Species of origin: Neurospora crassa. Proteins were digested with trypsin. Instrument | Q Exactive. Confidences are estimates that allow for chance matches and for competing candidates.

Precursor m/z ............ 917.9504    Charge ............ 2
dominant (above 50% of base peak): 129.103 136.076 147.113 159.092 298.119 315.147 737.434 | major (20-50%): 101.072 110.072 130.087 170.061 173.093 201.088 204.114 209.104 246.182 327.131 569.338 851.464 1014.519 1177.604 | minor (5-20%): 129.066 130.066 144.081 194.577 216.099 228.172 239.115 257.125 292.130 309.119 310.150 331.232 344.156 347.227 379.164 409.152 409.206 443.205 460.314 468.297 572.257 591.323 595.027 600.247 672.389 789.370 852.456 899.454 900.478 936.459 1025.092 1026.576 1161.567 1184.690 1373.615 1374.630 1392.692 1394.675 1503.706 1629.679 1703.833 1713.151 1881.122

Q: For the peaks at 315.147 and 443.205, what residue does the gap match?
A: That is a gap of 128.058, so it matches glutamine (Q) (residue mass 128.059).

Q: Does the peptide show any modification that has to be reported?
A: Modifications to report: none.

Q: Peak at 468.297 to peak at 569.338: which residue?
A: The step is 101.041; threonine (T) has residue mass 101.048 and matches it.

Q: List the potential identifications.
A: WQQSQYYNPATHALK
Confidence: very strong
Not ruled out: none close

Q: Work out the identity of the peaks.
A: 147.113 y1; 331.232 y3; 468.297 y4; 569.338 y5; 737.434 y7; 851.464 y8; 1014.519 y9; 1177.604 y10; 1392.692 y12; 315.147 b2; 443.205 b3; 129.103 y1-18; 130.087 y1-17; 1503.706 y13-17; 298.119 b2-17; 173.093 AT internal; 209.104 HA internal; 216.099 QS internal; 239.115 TH internal; 257.125 QQ internal; 292.130 QY internal; 310.150 ATH internal; 344.156 QQS internal; 379.164 SQY internal; 591.323 PATHAL internal; 101.072 Q immonium; 110.072 H immonium; 136.076 Y immonium; 159.092 W immonium

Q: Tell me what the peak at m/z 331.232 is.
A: Peak m/z 331.232 -> y3: the last 3 residues (ALK), charge 1+.